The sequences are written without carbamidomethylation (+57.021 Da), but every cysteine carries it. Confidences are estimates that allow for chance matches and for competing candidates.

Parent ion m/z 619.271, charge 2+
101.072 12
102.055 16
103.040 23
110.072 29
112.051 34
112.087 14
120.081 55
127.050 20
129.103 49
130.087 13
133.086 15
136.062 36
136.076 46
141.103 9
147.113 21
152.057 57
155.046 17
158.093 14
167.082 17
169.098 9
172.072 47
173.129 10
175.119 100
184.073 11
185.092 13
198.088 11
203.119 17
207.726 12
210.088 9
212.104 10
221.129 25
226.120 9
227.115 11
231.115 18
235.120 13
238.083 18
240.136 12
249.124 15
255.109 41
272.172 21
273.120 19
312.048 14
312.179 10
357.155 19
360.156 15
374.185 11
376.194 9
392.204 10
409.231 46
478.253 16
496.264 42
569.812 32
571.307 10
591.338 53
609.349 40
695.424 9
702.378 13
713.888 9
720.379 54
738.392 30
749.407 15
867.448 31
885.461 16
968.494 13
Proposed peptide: GNT(ph)FEISPHR
Match probability: 95%
Competing matches: none found
Modifications: phosphorylation on T3; Chemical formula: C50H77N16O19P; Calculated monoisotopic mass: 1236.5289 Da; Cleavages seen: 8 of 9; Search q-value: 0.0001; Protein's organism: Neurospora crassa; Precursor neutral mass: 1236.527 Da
Assigned peaks:
175.119: y1+
312.179: y2+
409.231: y3+
496.264: y4+
609.349: y5+
738.392: y6+
885.461: y7+
172.072: b2+
158.093: y1-NH3+
392.204: y3-NH3+
478.253: y4-H2O+
591.338: y5-H2O+
720.379: y6-H2O+
867.448: y7-H2O+
968.494: y8-H3PO4+
155.046: b2-NH3+
255.109: b3-H3PO4+
167.082: internal SP-H2O
185.092: internal SP
235.120: internal PH
102.055: imm E
110.072: imm H
112.087: imm R-NH3
120.081: imm F

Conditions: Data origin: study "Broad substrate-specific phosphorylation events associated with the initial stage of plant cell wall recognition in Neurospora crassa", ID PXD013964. organism=Neurospora crassa. Conditions of this sample: strain: FGSC 2489; genotype: wild type; medium: Vogel's salts, pre-grown on 2% sucrose; treatment: D-xylose; dose: 2 mM; time: 2 minute; extract: IMAC phosphopeptide enrichment. Cleaved with trypsin. Note that the instrument was Q Exactive.